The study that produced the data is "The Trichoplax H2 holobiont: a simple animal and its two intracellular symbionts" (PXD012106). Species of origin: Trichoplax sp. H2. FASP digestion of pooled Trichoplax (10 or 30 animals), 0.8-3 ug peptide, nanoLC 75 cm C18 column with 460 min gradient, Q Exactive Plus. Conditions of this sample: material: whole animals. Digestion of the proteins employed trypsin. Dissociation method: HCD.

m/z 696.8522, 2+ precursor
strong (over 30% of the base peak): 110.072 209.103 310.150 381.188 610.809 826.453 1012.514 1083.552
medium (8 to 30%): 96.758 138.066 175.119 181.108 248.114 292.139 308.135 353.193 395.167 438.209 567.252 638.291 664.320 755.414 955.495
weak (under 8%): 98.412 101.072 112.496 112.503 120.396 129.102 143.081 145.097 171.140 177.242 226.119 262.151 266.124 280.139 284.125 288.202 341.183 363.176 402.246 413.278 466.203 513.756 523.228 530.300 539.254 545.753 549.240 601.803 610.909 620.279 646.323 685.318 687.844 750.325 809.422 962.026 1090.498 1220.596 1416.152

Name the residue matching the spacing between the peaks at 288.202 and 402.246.
The gap comes to 114.044. The residue that fits is asparagine (N), residue mass 114.043.

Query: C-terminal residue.
Arginine [R].

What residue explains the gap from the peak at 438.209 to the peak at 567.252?
A difference of 129.043 is observed; it matches glutamate (E), residue mass 129.043.

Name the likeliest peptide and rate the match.
  TAHAGEAGPAQNIR, very high, 99%

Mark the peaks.
101.072 (imm Q), 110.072 (imm H), 145.097 (a2), 175.119 (y1), 181.108 (int(AH-CO)), 209.103 (int(AH)), 226.119 (int(AGP)), 266.124 (int(HAG)), 280.139 (int(AHA)), 288.202 (y2), 292.139 (b3-H2O), 310.150 (b3), 353.193 (a4), 363.176 (b4-H2O), 381.188 (b4), 395.167 (int(HAGE)), 402.246 (y3), 438.209 (b5), 530.300 (y4), 539.254 (a6), 549.240 (b6-H2O), 567.252 (b6), 601.803 (y12-H2O^2+), 610.809 (y12^2+), 620.279 (b7-H2O), 638.291 (b7), 646.323 (y13^2+), 687.844 (precursor-H2O^2+), 755.414 (y7), 809.422 (y8-NH3), 826.453 (y8), 955.495 (y9), 1012.514 (y10), 1083.552 (y11)

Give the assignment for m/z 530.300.
The ion at m/z 530.300 is y4, corresponding to the last 4 residues (QNIR), charge 1+.

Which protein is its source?
adenosine deaminase (TRIADDRAFT_61081, B3S9Z6, Trichoplax adhaerens), residues 279 to 292.

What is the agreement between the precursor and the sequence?
The expected m/z is 696.8526, making the error -0.5 ppm.